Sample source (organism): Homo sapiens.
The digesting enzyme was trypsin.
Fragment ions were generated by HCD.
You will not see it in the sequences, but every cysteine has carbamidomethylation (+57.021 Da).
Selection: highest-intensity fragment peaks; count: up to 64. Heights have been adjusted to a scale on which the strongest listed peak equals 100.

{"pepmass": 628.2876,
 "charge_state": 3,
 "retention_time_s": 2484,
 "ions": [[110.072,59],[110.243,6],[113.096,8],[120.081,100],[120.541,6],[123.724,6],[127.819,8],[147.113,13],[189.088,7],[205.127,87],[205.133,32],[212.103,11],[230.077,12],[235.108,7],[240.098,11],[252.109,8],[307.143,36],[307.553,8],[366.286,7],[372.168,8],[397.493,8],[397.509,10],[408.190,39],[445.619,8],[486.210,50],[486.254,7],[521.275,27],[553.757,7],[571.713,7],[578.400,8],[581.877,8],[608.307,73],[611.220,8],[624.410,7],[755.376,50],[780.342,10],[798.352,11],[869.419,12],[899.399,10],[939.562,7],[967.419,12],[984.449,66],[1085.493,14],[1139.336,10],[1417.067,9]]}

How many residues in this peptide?
Residues: 16.

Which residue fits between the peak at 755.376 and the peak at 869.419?
The gap is 114.043, which matches asparagine (N), residue mass 114.043.

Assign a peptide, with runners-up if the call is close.
FSHNPNTTN(deam)NFSLTCK - fairly high, 95%

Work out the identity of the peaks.
y1 +K 147.11; y2 +C 307.14; y3 +T 408.19; y4 +L 521.28; y5 +S 608.31; y6 +F 755.38; y7 +N 869.42; y8 +N(deam) 984.45; y9 +T 1085.49; b2 +FS 235.11; b3 +H 372.17; b4 +N 486.21; b7 +PNT 798.35; b8 +T 899.40; y8-NH3 967.42; b7-H2O 780.34; internal NP 212.10; internal N(deam)N 230.08; internal HN 252.11; imm(H) 110.07; imm(F) 120.08

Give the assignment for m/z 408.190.
The ion y3 gives the peak at m/z 408.190; it corresponds to the last 3 residues (TCK), charge 1+.